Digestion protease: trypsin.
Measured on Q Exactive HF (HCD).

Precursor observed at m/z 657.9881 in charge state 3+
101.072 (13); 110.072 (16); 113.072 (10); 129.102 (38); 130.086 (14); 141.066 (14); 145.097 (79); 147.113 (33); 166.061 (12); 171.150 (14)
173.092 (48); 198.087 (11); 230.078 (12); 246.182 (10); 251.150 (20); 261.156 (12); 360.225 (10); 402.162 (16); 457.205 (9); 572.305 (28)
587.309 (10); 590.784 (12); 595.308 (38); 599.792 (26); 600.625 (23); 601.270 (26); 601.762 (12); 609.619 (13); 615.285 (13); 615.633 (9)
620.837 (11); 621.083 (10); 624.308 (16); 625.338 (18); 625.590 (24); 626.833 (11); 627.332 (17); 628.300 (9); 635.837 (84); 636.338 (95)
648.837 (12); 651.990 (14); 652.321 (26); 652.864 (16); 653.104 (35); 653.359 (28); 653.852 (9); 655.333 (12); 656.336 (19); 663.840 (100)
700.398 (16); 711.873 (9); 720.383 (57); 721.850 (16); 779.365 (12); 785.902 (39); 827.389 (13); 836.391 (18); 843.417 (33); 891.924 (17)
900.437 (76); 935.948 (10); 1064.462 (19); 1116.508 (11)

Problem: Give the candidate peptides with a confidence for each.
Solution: TANDMIHAENMRLGRDK (confidence 99%)

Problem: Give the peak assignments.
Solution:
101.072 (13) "unassigned"; 110.072 (16) "imm(H)"; 113.072 (10) "unassigned"; 129.102 (38) "y1-H2O"; 130.086 (14) "y1-NH3"; 141.066 (14) "unassigned"; 145.097 (79) "a2"; 147.113 (33) "y1"; 166.061 (12) "unassigned"; 171.150 (14) "unassigned"
173.092 (48) "b2"; 198.087 (11) "unassigned"; 230.078 (12) "int(ND)"; 246.182 (10) "unassigned"; 251.150 (20) "int(IH)"; 261.156 (12) "unassigned"; 360.225 (10) "unassigned"; 402.162 (16) "b4"; 457.205 (9) "unassigned"; 572.305 (28) "unassigned"
587.309 (10) "unassigned"; 590.784 (12) "unassigned"; 595.308 (38) "y10 2+"; 599.792 (26) "unassigned"; 600.625 (23) "y15 3+"; 601.270 (26) "unassigned"; 601.762 (12) "unassigned"; 609.619 (13) "unassigned"; 615.285 (13) "unassigned"; 615.633 (9) "unassigned"
620.837 (11) "unassigned"; 621.083 (10) "unassigned"; 624.308 (16) "y16 3+"; 625.338 (18) "unassigned"; 625.590 (24) "unassigned"; 626.833 (11) "unassigned"; 627.332 (17) "unassigned"; 628.300 (9) "unassigned"; 635.837 (84) "unassigned"; 636.338 (95) "unassigned"
648.837 (12) "unassigned"; 651.990 (14) "precursor-H2O 3+"; 652.321 (26) "precursor-H2O 3+ isotope"; 652.864 (16) "unassigned"; 653.104 (35) "unassigned"; 653.359 (28) "unassigned"; 653.852 (9) "unassigned"; 655.333 (12) "unassigned"; 656.336 (19) "unassigned"; 663.840 (100) "y11 2+"
700.398 (16) "unassigned"; 711.873 (9) "y12-NH3 2+"; 720.383 (57) "y12 2+"; 721.850 (16) "unassigned"; 779.365 (12) "unassigned"; 785.902 (39) "y13 2+"; 827.389 (13) "unassigned"; 836.391 (18) "unassigned"; 843.417 (33) "y14 2+"; 891.924 (17) "y15-NH3 2+"
900.437 (76) "y15 2+"; 935.948 (10) "y16 2+"; 1064.462 (19) "unassigned"; 1116.508 (11) "unassigned"